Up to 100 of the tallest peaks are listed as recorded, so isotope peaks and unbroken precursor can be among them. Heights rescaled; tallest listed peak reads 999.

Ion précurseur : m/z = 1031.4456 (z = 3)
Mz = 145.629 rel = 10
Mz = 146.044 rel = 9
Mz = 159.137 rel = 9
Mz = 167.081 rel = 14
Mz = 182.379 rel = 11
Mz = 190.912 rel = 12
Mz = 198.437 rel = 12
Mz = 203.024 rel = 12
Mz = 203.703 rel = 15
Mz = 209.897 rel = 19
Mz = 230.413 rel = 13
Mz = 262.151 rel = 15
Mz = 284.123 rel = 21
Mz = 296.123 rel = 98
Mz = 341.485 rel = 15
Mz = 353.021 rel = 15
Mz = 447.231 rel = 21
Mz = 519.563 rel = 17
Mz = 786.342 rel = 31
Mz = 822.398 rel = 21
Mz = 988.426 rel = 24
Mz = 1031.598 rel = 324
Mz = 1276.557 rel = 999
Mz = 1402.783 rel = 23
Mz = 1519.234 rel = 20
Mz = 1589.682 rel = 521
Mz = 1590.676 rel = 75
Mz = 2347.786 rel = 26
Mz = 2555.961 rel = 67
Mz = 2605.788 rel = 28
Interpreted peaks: 262.151 -> y2 +SR, 447.231 -> y4 +NA, 1276.557 -> y13, 1589.682 -> y16 +PSE, 988.426 -> b10, 786.342 -> y16-H2O(2+), 284.123 -> int(EPG), 1590.676 -> y16 iso1
First choice: SDGTQEAAEVESEVAPSEPGEGDGSMVNASR (confidence 0.60)

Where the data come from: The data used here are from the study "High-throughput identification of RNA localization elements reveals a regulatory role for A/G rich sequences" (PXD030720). Sample organism: Mus musculus. Desthiobiotinylated in vitro transcribed RNA probes on streptavidin beads incubated with differentiated CAD or N2a cell lysate; eluates TCA-precipitated, microwave-assisted trypsin digestion; nanoAcquity UPLC with Q Exactive, HCD; MaxQuant label-free. Sample details: material: RNA pull-down eluate from differentiated neuronal cell lysate; extract: desthiobiotinylated RNA affinity purification. enzyme=trypsin. The data come from Q Exactive HF. Peaks come from MaxQuant's processed lists, in which most multiply charged fragments are given as 1+.